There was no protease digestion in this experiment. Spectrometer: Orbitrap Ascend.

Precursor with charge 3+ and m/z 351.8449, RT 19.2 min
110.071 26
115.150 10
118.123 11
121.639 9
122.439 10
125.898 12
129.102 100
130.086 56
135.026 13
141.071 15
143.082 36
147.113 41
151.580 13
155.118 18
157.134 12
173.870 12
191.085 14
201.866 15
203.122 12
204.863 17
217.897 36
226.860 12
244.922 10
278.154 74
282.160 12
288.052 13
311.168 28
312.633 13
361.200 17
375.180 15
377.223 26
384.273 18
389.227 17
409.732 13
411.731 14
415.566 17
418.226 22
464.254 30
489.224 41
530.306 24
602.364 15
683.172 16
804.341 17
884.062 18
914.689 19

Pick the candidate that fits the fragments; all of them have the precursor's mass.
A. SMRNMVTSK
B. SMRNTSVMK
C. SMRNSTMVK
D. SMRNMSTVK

Option B.

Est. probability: 0.99
Identified fragments: [(147.113, "y1"), (278.154, "y2"), (377.223, "y3"), (464.254, "y4"), (418.226, "y7 2+"), (375.180, "b3"), (489.224, "b4"), (129.102, "y1-H2O"), (130.086, "y1-NH3"), (191.085, "a2")]